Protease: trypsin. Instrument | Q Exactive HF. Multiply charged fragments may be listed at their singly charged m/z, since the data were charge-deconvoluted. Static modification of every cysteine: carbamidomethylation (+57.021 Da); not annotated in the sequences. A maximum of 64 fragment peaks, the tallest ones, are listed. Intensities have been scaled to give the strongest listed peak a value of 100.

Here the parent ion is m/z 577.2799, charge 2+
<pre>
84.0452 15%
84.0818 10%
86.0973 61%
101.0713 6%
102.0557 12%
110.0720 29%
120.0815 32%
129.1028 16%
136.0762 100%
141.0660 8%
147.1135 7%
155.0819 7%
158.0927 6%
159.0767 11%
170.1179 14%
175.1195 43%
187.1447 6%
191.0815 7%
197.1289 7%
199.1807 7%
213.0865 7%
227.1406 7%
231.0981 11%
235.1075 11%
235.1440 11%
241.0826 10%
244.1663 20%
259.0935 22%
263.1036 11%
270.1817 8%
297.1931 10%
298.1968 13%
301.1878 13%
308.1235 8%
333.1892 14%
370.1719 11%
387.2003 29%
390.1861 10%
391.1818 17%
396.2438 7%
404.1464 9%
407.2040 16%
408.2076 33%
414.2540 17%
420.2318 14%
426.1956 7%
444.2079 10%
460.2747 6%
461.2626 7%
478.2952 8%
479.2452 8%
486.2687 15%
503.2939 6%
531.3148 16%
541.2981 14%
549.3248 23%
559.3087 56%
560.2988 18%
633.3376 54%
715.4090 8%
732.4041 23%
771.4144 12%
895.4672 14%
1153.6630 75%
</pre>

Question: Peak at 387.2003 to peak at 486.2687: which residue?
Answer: That is a gap of 99.0684, so it matches valine (V) (residue mass 99.0684).

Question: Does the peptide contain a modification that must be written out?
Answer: The answer is no.

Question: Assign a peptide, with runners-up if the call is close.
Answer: EEYVFVPDR
Confidence: 0.99

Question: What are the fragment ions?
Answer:
ion	m/z
imm E-H2O	84.0452
a1	102.0557
imm F	120.0815
imm Y	136.0762
y1-NH3	158.0927
y1	175.1195
a2	231.0981
b2-H2O	241.0826
b2	259.0935
y3-NH3	370.1719
y3	387.2003
b3-H2O	404.1464
y4	486.2687
y5	633.3376
y6	732.4041
y7	895.4672